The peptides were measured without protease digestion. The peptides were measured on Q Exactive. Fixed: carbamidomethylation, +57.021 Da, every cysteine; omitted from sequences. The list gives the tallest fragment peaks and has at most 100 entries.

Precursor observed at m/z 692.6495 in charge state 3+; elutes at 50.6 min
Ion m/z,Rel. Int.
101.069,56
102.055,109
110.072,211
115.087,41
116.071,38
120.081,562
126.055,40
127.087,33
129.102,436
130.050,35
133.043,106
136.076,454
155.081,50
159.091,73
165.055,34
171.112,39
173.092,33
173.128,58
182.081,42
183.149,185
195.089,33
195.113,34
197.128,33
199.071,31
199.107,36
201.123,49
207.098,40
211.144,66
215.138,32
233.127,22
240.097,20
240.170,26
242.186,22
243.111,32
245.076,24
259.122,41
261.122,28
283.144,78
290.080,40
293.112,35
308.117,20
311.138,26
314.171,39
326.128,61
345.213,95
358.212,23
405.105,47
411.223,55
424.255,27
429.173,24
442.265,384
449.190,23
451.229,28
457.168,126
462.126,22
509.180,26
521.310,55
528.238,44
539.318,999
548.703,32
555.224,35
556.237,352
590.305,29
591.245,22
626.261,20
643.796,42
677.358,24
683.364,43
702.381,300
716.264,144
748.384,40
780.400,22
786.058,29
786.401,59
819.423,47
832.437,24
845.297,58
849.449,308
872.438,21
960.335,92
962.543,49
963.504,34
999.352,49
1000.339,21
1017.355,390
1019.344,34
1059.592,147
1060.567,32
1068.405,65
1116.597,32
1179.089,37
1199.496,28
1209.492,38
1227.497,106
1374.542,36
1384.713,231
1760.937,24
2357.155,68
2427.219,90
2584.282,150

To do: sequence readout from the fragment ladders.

The precursor has m/z 692.6495 and charge 3+, which gives a neutral mass of 2074.927 Da.

In the y series, reading runs from the C-terminus and begins at water plus a proton (19.018):
y ion 345.213: +326.195 = an unassigned stretch
y ion 442.265: +97.052 = P
y ion 539.318: +97.053 = P
y ion 702.381: +163.063 = Y
y ion 849.449: +147.068 = F
y ion 962.543: +113.094 = L/I
y ion 1059.592: +97.049 = P
y ion 1116.597: +57.005 = G
Last y ion to MH+: 959.34 = an unassigned stretch

In the b series, reading runs from the N-terminus and begins at a proton (1.007):
b2 195.089: +194.082 = a gap consistent with G + H
b3 326.128: +131.039 = M
b4 457.168: +131.040 = M
b5 556.237: +99.069 = V
b6 716.264: +160.027 = C(+57.02)
b8 960.335: +244.071 = a gap consistent with D + E, or M(+15.99) + P
b9 1017.355: +57.020 = G
b11 1227.497: +210.142 = a gap consistent with L/I + P

From these steps alone: [194.082 Da]MMVC[244.071 Da]GPLFYPP[326.195 Da]. Each L may be isoleucine.

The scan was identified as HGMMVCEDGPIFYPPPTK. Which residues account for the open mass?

194.082 = HG (calculated 194.080)
244.071 = ED (calculated 244.070)
326.195 = PTK (calculated 326.195)
The peptide's calculated mass is 2074.931 Da.

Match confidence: high
Annotated peaks: 539.318 = y5+ | 120.081 = Imm-F | 136.076 = Imm-Y | 129.102 = y1-H2O+ | 1017.355 = b9+ | 442.265 = y4+ | 556.237 = b5+ | 849.449 = y7+ | 702.381 = y6+ | 110.072 = Imm-H | 183.149 = int. PI-CO | 1059.592 = y9+ | 716.264 = b6+ | 457.168 = b4+ | 102.055 = Imm-E | 133.043 = Imm-C(cam) | 1227.497 = b11+ | 345.213 = y3+ | 960.335 = b8+ | 283.144 = int. FY-CO | 211.144 = int. PI | 326.128 = b3+ | 521.310 = y5-H2O+ | 155.081 = int. GP | 962.543 = y8+ | 999.352 = b9-H2O+ | 405.105 = int. CED | 528.238 = a5+ | 290.080 = int. CE | 171.112 = int. PT-CO | 116.071 = y2-NH3++ | 1209.492 = b11-H2O+ | 199.107 = int. PT | 195.113 = int. PP | 195.089 = b2+ | 127.087 = int. GP-CO | 1116.597 = y10+ | 548.703 = b10-H2O++ | 261.122 = int. YP | 1199.496 = a11+ | 424.255 = y4-H2O+ | 509.180 = b9++ | 311.138 = int. FY | 429.173 = a4+ | 245.076 = int. ED | 358.212 = int. PIF | 233.127 = int. YP-CO | 462.126 = int. CEDG | 308.117 = b3-H2O+